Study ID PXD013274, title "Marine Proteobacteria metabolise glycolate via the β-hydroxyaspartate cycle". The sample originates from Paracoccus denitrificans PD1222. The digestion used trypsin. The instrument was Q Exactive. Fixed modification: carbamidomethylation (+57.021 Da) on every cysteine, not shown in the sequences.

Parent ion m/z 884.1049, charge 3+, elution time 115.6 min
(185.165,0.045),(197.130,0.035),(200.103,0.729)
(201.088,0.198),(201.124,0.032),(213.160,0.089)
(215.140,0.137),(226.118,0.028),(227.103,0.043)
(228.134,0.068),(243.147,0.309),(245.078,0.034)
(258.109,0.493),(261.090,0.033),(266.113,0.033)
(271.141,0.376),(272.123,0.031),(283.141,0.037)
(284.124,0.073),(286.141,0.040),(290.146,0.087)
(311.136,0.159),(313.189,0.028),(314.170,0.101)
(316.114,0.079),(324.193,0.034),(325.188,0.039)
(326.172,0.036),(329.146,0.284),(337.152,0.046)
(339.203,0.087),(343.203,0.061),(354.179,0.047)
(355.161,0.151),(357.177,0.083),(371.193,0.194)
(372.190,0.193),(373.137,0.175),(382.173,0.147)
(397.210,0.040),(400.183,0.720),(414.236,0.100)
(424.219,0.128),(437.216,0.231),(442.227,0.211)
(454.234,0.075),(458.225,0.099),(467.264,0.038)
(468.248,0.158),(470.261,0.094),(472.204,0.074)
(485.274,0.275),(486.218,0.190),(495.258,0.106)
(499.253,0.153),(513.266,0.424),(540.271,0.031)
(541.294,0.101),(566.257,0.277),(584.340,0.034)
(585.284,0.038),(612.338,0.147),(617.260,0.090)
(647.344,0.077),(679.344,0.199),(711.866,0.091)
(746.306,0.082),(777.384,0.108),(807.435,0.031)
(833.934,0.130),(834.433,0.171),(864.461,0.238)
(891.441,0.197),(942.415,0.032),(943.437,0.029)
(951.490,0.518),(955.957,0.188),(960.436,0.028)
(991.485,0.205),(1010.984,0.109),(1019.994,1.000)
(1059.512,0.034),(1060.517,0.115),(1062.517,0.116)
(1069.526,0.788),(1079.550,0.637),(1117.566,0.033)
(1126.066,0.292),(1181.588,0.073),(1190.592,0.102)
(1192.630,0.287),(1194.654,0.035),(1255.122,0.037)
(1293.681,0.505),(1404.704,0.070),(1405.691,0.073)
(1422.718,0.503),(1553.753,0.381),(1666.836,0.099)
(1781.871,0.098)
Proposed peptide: AAGAEIVGAEDLMETIQSGKIEFDR
P(correct): 99%
PTMs: none
Mass error: -1.0 ppm
Explained intensity: 83%
Bond coverage: 21 of 24
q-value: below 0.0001
Species: Paracoccus denitrificans
Observed mass: 2649.293 Da
Assigned peaks: internal-IV-CO 185.17; internal-TI-H2O 197.13; b3 200.10; internal-AE 201.09; internal-IV 213.16; internal-TI 215.14; internal-VGA 228.13; a4 243.15; internal-ED 245.08; internal-GAE 258.11; internal-ME 261.09; b4 271.14; y2 290.15; internal-AEI 314.17; internal-AED 316.11; internal-AGAE 329.15; internal-VGAE 357.18; internal-GAEI 371.19; a5 372.19; internal-GAED 373.14; b5-H2O 382.17; b5 400.18; y7-NH3 2+ 424.22; y3 437.22; a6 485.27; b6-H2O 495.26; b6 513.27; y9 2+ 540.27; y4 566.26; a7 584.34; b7 612.34; y11 2+ 647.34; y5 679.34; y12 2+ 711.87; y13 2+ 777.38; y6 807.44; y14 2+ 833.93; y14 2+ iso1 834.43; y7 864.46; y15 2+ 891.44; y8 951.49; y16 2+ 955.96; y17 2+ 991.49; y18-H2O 2+ 1010.98; y18 2+ 1019.99; y19-H2O 2+ 1060.52; y9-NH3 1062.52; y19 2+ 1069.53; y9 1079.55; y20-NH3 2+ 1117.57; y20 2+ 1126.07; y21-H2O 2+ 1181.59; y21 2+ 1190.59; y10 1192.63; y11 1293.68; y12-H2O 1404.70; y12-NH3 1405.69; y12 1422.72; y13 1553.75; y14 1666.84; y15 1781.87